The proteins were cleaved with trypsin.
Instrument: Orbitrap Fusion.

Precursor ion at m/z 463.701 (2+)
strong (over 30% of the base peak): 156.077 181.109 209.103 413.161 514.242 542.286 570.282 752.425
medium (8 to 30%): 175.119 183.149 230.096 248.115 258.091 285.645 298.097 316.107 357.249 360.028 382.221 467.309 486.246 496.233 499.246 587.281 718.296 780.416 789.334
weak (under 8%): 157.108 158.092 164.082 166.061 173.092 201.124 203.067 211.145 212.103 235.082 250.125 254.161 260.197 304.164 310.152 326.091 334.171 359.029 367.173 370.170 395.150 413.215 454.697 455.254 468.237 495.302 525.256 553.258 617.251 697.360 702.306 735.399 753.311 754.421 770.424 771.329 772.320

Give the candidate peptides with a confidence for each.
HATGFPC[Carbamidomethyl]H
How sure: 99%

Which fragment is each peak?
y1: 156.077
y2: 316.107
y3: 413.161
y5: 617.251
y6: 718.296
y7: 789.334
b2: 209.103
b3: 310.152
b4: 367.173
b5: 514.242
b7: 771.329
y2-18: 298.097
y3-18: 395.150
b5-18: 496.233
b7-18: 753.311
a2: 181.109
a5: 486.246
p-18^2+: 454.697
int. AT: 173.092
int. PC[Carbamidomethyl]-28: 230.096
int. PC[Carbamidomethyl]: 258.091
Probably mixed in: RPMNAPLK/2 at m/z 463.77, with b2 254.161, y2 260.197, y3 357.249, b4 499.246, b5 570.282, y7 770.424, b7 780.416